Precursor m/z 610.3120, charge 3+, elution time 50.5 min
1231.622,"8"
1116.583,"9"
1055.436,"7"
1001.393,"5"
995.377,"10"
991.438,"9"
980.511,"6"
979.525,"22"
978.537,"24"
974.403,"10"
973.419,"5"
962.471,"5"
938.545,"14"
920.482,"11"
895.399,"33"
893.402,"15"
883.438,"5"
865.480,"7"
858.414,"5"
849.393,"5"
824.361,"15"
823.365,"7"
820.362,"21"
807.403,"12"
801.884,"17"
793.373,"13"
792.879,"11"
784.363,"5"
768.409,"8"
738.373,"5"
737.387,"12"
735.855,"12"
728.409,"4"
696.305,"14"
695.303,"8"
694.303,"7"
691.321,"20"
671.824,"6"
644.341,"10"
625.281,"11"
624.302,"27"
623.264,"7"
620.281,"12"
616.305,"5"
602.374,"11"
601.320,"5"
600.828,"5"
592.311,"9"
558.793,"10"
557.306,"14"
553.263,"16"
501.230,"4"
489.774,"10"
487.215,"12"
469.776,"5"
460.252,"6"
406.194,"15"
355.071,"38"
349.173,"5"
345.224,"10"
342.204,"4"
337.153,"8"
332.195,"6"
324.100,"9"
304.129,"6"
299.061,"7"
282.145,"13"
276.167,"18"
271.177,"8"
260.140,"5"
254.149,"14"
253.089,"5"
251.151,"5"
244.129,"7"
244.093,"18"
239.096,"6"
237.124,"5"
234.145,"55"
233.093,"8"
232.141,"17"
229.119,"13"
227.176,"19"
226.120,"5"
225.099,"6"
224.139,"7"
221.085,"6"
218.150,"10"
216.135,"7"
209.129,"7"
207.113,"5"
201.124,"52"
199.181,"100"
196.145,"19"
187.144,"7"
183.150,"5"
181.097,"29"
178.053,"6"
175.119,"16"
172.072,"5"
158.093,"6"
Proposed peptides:
1. LIDQQN(deam)HNKIAFGDSK	90%
PTMs: deamidation on N6
Elemental formula: C79H125N23O27
Theoretical neutral mass: 1827.9115 Da
Explained intensity: 32%
Fragment matches:
199.181 a2
216.135 y2-H2O
227.176 b2
234.145 y2
342.204 b3
349.173 y3
406.194 y4
553.263 y5
558.793 y10++
616.305 y11++
624.302 y6
671.824 y12-NH3++
735.855 y13-NH3++
737.387 y7
792.879 y14-H2O++
793.373 y14-NH3++
801.884 y14++
858.414 y15++
865.480 y8
979.525 y9
1116.583 y10
1231.622 y11

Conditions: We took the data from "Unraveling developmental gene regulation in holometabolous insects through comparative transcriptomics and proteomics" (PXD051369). Origin (species): Bombyx mori. The sample: material: whole animal; time: egg, freshly laid (white); stage: egg. The sample was digested using trypsin. Spectra were acquired by HCD fragmentation; the instrument was Orbitrap Exploris 480.